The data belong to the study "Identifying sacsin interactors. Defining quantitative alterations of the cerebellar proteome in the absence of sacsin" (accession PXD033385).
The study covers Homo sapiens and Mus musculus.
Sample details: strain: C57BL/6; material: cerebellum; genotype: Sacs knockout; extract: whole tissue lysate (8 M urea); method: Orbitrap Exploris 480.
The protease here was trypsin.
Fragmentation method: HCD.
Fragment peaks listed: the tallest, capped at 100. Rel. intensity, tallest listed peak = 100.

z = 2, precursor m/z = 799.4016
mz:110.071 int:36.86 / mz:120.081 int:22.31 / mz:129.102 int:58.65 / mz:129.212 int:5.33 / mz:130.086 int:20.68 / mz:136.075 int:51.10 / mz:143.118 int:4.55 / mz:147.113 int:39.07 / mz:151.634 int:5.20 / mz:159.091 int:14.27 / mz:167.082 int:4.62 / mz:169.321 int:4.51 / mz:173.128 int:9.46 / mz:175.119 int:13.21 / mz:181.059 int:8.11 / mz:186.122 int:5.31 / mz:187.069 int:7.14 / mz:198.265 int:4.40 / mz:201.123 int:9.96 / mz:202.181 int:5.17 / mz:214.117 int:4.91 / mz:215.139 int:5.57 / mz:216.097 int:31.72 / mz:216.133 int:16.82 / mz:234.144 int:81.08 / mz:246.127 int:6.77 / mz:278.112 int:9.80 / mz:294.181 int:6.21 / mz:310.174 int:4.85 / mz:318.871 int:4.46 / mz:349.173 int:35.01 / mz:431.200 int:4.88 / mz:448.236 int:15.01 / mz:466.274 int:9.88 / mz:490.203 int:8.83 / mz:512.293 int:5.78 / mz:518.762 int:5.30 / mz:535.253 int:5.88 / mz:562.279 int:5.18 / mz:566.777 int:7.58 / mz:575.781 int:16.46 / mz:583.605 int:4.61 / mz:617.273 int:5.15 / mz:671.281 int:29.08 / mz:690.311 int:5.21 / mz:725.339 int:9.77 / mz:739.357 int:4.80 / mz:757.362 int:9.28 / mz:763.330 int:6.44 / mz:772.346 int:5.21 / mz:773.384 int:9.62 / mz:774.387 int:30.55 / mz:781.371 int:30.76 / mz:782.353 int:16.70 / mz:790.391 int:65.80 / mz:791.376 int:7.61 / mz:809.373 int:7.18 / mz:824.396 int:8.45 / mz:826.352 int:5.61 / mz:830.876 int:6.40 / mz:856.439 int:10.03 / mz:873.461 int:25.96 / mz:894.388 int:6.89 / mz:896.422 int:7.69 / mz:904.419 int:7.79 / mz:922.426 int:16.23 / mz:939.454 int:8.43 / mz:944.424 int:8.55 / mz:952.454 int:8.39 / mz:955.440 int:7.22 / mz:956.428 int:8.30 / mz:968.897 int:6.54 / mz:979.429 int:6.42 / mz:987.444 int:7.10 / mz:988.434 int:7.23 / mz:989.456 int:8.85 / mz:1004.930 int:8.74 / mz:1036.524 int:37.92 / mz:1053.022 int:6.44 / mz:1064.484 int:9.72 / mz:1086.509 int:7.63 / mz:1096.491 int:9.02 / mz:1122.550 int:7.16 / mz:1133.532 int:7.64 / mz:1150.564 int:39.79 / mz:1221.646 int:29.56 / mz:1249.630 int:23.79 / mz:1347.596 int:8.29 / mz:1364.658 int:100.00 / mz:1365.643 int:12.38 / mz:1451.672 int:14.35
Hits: {"QNLRFDVYNVDSK": "99%"}
Chemical formula: C70H108N20O23; Precursor error: -0.6 ppm; Cleavages seen: 9 of 12; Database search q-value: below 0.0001; Neutral mass: 1596.789 Da
Explained peaks: 147.113 (y1 +K) | 234.144 (y2 +S) | 349.173 (y3 +D) | 448.236 (y4 +V) | 562.279 (y5 +N) | 725.339 (y6 +Y) | 939.454 (y8 +DV) | 1086.509 (y9 +F) | 512.293 (b4) | 774.387 (b6 +FD) | 873.461 (b7 +V) | 1036.524 (b8 +Y) | 518.762 (b8²⁺) | 1150.564 (b9 +N) | 575.781 (b9²⁺) | 1249.630 (b10 +V) | 1364.658 (b11 +D) | 1451.672 (b12 +S) | 129.102 (y1-H2O) | 130.086 (y1-NH3) | 216.133 (y2-H2O) | 922.426 (y8-NH3) | 535.253 (y9-NH3²⁺) | 757.362 (b6-NH3) | 856.439 (b7-NH3) | 1133.532 (b9-NH3) | 566.777 (b9-H2O²⁺) | 790.391 (p-H2O²⁺) | 186.122 (internal NV-CO) | 214.117 (internal NV) | 278.112 (internal YN) | 120.081 (immonium F) | 136.075 (immonium Y)